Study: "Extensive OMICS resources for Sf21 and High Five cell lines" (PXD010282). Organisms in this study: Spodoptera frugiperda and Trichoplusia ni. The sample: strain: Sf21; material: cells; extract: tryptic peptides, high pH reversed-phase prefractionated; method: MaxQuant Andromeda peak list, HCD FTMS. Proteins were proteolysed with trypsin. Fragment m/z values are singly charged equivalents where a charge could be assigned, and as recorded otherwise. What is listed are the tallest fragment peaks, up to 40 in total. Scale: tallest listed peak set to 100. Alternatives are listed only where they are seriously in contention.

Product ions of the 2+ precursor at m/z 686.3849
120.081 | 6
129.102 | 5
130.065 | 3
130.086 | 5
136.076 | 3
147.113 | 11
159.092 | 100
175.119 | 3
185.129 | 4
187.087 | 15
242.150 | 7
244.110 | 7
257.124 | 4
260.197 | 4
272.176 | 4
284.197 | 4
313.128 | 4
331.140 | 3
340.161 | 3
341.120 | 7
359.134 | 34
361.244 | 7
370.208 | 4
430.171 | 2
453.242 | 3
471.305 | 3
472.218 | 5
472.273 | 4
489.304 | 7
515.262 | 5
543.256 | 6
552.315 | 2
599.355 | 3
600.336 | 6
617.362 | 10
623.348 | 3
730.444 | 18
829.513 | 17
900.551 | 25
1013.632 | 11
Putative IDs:
  DGWLAVIQQTIK (confidence 99%)
Elemental formula: C63H102N16O18
Cleavages seen: 9 of 11
Neutral mass: 1370.755 Da
Fragment annotation: 129.102 y1-H2O | 130.086 y1-NH3 | 147.113 y1 | 159.092 W immonium | 185.129 internal LA | 242.150 internal IQ | 244.110 internal GW | 257.124 internal QQ | 260.197 y2 | 284.197 internal LAV | 331.140 a3 | 341.120 b3-H2O | 359.134 b3 | 361.244 y3 | 370.208 internal IQQ | 472.218 b4 | 472.273 y4-NH3 | 489.304 y4 | 515.262 a5 | 543.256 b5 | 599.355 y5-H2O | 600.336 y5-NH3 | 617.362 y5 | 730.444 y6 | 829.513 y7 | 900.551 y8 | 1013.632 y9